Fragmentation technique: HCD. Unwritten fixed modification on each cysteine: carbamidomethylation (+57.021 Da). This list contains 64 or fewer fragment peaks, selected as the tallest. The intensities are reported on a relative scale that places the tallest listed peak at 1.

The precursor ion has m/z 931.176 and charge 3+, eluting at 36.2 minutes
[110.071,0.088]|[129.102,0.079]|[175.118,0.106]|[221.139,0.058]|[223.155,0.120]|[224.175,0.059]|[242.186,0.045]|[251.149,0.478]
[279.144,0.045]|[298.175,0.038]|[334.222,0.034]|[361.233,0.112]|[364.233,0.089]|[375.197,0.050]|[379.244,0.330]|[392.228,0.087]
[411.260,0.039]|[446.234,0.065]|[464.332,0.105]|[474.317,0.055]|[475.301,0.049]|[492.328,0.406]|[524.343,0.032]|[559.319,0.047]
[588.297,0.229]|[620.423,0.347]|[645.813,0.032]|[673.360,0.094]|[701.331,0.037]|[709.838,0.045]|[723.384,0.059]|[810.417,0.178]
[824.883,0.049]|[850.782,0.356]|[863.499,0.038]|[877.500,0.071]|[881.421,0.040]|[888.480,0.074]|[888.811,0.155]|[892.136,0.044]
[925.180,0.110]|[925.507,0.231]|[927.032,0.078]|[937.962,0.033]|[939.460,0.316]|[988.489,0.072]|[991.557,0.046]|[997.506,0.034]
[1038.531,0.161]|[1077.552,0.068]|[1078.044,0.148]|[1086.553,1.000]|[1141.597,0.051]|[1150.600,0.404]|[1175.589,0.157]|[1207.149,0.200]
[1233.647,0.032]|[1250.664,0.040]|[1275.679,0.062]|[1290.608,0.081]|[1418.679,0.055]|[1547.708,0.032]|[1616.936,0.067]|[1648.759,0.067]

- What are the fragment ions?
  y19(2+) (1086.553) | internal IH (251.149) | b4 (492.328) | y20(2+) (1150.600) | y22(3+) (850.782) | b5 (620.423) | b3 (379.244) | y8 (939.460) | prec-NH3(3+) (925.507) | y10(2+) (588.297) | y21(2+) (1207.149) | y7 (810.417) | y9 (1038.531) | y10 (1175.589) | y23(3+)+i (888.811) | y19-NH3(2+) (1078.044) | internal IH-CO (223.155) | b3-H2O (361.233) | prec-H2O(3+) (925.180) | y1 (175.118) | a4 (464.332) | y6 (673.360) | internal IHL (364.233) | imm H (110.071) | y11 (1290.608) | b16(2+) (927.032) | y23(3+) (888.480) | y17(2+) (988.489) | b15(2+) (877.500) | y19-H2O(2+) (1077.552) | y14 (1648.759) | b14 (1616.936) | y4 (446.234) | y22(2+) (1275.679) | b2-H2O (224.175) | b4-H2O (474.317) | y12 (1418.679) | y20-H2O(2+) (1141.597) | y3 (375.197) | b4-NH3 (475.301) | y14(2+) (824.883) | y5 (559.319) | b17(2+) (991.557) | b2 (242.186) | y12(2+) (709.838) | y15(2+) (881.421) | internal PVTL (411.260) | internal PVT (298.175) | y12-NH3(2+) (701.331) | y16(2+) (937.962) | internal PVTLL (524.343) | y13 (1547.708) | y11(2+) (645.813)

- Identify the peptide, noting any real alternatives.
  1) KIHLKPVTLLTEQDHVEHNLAAER: 99%